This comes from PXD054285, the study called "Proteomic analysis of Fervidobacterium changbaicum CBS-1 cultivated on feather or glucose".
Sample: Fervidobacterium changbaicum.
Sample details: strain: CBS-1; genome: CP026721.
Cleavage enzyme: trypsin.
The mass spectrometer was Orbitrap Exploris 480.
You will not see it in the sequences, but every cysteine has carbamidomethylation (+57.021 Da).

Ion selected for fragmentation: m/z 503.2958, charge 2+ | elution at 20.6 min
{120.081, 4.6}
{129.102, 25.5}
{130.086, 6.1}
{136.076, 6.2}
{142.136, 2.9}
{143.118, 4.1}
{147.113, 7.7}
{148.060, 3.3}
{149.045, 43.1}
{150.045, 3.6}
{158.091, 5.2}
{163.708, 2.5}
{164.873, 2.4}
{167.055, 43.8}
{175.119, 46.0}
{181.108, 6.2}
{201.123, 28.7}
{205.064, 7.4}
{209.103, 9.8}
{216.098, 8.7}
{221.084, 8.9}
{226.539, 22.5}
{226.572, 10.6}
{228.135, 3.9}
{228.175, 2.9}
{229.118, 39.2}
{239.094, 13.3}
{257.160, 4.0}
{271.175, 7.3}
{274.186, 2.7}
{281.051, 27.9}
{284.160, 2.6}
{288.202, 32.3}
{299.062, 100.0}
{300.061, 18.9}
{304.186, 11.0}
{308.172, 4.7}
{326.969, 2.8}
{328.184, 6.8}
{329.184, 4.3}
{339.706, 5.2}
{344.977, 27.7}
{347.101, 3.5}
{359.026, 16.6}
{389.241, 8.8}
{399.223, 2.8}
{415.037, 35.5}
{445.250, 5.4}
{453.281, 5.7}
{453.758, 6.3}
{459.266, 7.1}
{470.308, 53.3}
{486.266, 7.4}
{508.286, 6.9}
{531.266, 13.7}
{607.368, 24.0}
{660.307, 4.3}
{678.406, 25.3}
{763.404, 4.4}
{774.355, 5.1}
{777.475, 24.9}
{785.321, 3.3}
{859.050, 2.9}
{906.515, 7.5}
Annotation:
ion	m/z
y1 +R	175.119
y2 +V	274.186
y4 +PV	470.308
y5 +H	607.368
y5^2	304.186
y6 +A	678.406
y6^2	339.706
y7 +V	777.475
y7^2	389.241
y8 +E	906.515
y8^2	453.758
b2 +VE	229.118
b3 +V	328.184
b4 +A	399.223
y1-NH3	158.091
y2-NH3	257.160
y4-NH3	453.281
y8-NH3^2	445.250
a2	201.123
int. VAH	308.172
Peptide call: VEVAHPVVR
Posterior probability: 0.99
Modified residues: none
Molecular formula: C45H76N14O12
Calculated mass: 1004.5767 Da
Matched intensity: 35%
Cleavages seen: 7 of 8
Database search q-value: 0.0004
Observed mass: 1004.577 Da
Cleavage: one end was not made by the enzyme
Residues the ladder does not order: P6-V7